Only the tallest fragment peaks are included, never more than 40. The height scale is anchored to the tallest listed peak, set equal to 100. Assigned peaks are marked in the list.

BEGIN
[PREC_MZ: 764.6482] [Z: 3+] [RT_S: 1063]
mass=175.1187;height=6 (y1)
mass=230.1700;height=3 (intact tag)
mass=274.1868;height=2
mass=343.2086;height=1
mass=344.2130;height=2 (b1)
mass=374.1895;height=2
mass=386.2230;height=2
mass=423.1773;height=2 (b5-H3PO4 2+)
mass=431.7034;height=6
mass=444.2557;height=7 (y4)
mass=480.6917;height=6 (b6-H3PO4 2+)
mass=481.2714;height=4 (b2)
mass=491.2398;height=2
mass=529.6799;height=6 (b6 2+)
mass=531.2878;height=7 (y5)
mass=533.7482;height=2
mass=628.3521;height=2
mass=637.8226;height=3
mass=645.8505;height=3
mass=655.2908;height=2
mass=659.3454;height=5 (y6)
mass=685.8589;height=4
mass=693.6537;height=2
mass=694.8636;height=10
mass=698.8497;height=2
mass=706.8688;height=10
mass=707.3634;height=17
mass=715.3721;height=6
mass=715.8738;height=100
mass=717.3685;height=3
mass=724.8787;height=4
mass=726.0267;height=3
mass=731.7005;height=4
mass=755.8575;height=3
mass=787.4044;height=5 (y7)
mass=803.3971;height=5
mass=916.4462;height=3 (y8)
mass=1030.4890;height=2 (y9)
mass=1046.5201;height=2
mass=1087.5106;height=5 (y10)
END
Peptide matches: {"[TMT6plex]-NHS[Phospho]S[Phospho]QDFGNEQQSPATR": 0.99}
Modified residues: a TMT 6/10/11-plex tag on the N-terminus, phosphorylation on S3 and phosphorylation on S4
Theoretical neutral mass: 2290.9208 Da
Precursor error: +0.8 ppm
Share of listed intensity explained: 23%
Cleavages seen: 11 of 16
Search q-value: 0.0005
Protein: Centrosomal protein of 170 kDa protein B isoform X1 (cep170ba, A0A8M6YT69)
Residues: 1015-1031
Residues the ladder does not order: S3-D6, P14-T16

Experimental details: Taxon: Danio rerio. Sample conditions: material: liver; extract: IMAC phosphopeptide enrichment; tmt mix: wild type and elovl6 knockout livers. Protein digestion was performed with trypsin. MS/MS on Q Exactive Plus, fragmentation by HCD.